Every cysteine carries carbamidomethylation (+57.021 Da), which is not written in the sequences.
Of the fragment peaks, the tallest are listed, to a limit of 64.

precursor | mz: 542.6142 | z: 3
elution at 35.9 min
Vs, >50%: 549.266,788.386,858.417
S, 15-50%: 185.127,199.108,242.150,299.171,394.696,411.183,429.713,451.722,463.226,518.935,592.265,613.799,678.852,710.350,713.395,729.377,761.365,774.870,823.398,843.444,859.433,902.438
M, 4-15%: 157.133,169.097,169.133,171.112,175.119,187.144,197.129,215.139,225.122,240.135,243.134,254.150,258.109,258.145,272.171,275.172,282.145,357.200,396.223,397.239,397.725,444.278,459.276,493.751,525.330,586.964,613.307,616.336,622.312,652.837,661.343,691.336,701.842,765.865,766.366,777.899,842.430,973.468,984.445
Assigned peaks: 858.417 -> y8; 518.935 -> y14³⁺; 429.713 -> y8²⁺; 729.377 -> y13²⁺; 761.365 -> y7; 613.799 -> y11-NH3²⁺; 242.150 -> a3; 678.852 -> y12²⁺; 622.312 -> y11²⁺; 169.097 -> b2; 613.307 -> y11-H2O²⁺; 258.145 -> y2-H2O; 777.899 -> y14²⁺
Call: APTLQEKPPGTETEK, probability 90%
Mods: none | Error: -6.2 ppm | Intensity explained: 25% | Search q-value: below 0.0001 | Order not shown by the fragments: Q5-K7, P9-K15

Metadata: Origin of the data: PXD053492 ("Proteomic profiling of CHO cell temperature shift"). The origin of the sample is Cricetulus griseus. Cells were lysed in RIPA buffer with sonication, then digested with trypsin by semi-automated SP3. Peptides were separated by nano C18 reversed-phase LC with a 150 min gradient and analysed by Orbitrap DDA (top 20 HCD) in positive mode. Sample conditions: strain: CHO-K1 (monoclonal antibody producing); material: cells; medium: SFM-II; treatment: temperature shift to 31 °C. Proteins were digested with trypsin. Mass spectrometer: Orbitrap Eclipse. Fragmentation method: HCD.